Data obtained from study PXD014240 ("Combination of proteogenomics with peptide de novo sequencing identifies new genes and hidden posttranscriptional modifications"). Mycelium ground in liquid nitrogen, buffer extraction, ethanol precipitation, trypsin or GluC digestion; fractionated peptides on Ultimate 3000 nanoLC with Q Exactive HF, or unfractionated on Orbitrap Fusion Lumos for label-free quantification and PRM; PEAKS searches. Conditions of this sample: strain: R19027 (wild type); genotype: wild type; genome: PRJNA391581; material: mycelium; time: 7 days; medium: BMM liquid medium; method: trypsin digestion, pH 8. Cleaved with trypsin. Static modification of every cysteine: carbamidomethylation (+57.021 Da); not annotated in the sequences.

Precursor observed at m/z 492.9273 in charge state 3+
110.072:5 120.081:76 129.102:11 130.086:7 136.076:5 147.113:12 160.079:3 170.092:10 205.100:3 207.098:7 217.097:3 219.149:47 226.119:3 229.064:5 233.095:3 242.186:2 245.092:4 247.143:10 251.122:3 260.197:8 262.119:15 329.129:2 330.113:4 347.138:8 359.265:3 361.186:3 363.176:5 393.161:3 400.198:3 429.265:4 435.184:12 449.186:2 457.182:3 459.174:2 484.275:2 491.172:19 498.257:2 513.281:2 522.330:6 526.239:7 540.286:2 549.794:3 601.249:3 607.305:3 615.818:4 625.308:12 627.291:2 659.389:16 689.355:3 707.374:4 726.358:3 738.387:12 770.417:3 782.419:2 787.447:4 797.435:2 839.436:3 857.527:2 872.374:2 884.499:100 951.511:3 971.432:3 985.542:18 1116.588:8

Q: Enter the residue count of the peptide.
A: Number of residues: 12.

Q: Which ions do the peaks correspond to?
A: {"110.072": "imm. H", "120.081": "imm. F", "129.102": "y1-H2O", "130.086": "y1-NH3", "136.076": "imm. Y", "147.113": "y1", "205.100": "int MT-CO", "219.149": "a2", "226.119": "int PQ", "233.095": "int MT", "242.186": "y2-H2O", "247.143": "b2", "260.197": "y2", "262.119": "int FN", "329.129": "int NMT-H2O", "347.138": "int NMT", "359.265": "y3", "361.186": "b3", "363.176": "int PQH", "393.161": "int FNM", "400.198": "int HYV", "484.275": "y8-H2O²⁺", "513.281": "int HYVL", "522.330": "y4", "526.239": "int PQHY", "549.794": "y9-H2O²⁺", "607.305": "y10-NH3²⁺", "615.818": "y10²⁺", "625.308": "int PQHYV", "659.389": "y5", "689.355": "y11²⁺", "770.417": "y6-NH3", "787.447": "y6", "884.499": "y7", "985.542": "y8", "1116.588": "y9"}

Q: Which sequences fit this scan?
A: VFNMTPQHYVLK (99%)

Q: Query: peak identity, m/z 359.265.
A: That's y3 at m/z 359.265, in other words the last 3 residues (VLK), charge 1+.

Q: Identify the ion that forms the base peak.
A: The annotation at m/z 884.499 is y7, which stands for the last 7 residues (PQHYVLK), charge 1+.

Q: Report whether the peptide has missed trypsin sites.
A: None.

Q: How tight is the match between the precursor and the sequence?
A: +0.4 ppm, based on a calculated m/z of 492.9271.